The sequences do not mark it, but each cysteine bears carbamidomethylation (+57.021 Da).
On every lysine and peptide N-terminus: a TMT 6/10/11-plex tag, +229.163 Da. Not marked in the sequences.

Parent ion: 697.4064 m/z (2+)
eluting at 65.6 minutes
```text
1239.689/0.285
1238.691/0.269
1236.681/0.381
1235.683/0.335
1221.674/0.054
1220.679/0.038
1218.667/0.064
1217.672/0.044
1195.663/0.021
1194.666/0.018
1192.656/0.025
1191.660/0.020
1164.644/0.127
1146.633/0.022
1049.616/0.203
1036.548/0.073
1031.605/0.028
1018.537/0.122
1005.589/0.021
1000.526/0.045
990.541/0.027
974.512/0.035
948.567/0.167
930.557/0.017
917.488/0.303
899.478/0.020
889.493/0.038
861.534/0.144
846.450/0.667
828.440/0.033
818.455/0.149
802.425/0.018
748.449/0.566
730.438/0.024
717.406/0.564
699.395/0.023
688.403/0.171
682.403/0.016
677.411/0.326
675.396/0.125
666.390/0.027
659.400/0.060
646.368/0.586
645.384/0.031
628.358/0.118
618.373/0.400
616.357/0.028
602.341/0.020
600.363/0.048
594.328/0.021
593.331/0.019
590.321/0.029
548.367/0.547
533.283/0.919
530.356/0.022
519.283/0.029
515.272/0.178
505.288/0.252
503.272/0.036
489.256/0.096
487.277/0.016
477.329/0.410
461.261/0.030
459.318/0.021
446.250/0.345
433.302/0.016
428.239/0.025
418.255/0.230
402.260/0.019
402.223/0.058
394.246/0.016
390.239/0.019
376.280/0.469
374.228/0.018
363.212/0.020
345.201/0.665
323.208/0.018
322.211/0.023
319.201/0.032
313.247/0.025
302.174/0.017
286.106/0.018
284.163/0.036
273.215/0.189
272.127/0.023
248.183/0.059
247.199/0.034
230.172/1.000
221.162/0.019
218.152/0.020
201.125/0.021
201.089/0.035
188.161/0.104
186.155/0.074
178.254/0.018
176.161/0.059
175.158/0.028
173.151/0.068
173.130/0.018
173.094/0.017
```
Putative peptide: DTSIAEATK (confidence 99%)
Elemental formula: C54[13C]8H106N12[15N]2O21; Intensity explained: 75%; Bond coverage: 8 of 8; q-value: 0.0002; Source protein: Band 7 protein (Dhaf_3314, B8G2I2); Position in protein: 240-248; Species: Desulfitobacterium hafniense; Precursor neutral mass: 1392.798 Da; Order not fixed by the main ion series: none
Annotated peaks: 173.094 internal AT, 173.130 internal SI-CO, 201.089 internal AE, 201.125 internal SI, 230.172 whole tag, 272.127 internal AEA, 284.163 internal TSI-H2O, 302.174 internal TSI, 345.201 b1, 376.280 y1, 418.255 a2, 428.239 b2-H2O, 446.250 b2, 459.318 y2-H2O, 477.329 y2, 505.288 a3, 515.272 b3-H2O, 530.356 y3-H2O, 533.283 b3, 548.367 y3, 618.373 a4, 628.358 b4-H2O, 646.368 b4, 659.400 y4-H2O, 677.411 y4, 688.403 precursor-H2O(2+), 699.395 b5-H2O, 717.406 b5, 730.438 y5-H2O, 748.449 y5, 818.455 a6, 828.440 b6-H2O, 846.450 b6, 861.534 y6, 889.493 a7, 899.478 b7-H2O, 917.488 b7, 930.557 y7-H2O, 948.567 y7, 990.541 a8, 1000.526 b8-H2O, 1018.537 b8, 1031.605 y8-H2O, 1049.616 y8

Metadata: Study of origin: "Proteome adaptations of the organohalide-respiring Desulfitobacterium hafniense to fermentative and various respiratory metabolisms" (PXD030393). Origin (species): Desulfitobacterium hafniense DCB-2. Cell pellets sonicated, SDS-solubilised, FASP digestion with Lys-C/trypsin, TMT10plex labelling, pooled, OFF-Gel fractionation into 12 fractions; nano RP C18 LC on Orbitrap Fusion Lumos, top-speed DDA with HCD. Sample details: strain: DCB-2; material: cells; extract: OFF-Gel peptide fraction; fraction: 01. Digestion protease: trypsin. Which instrument and fragmentation? Orbitrap Fusion Lumos and HCD.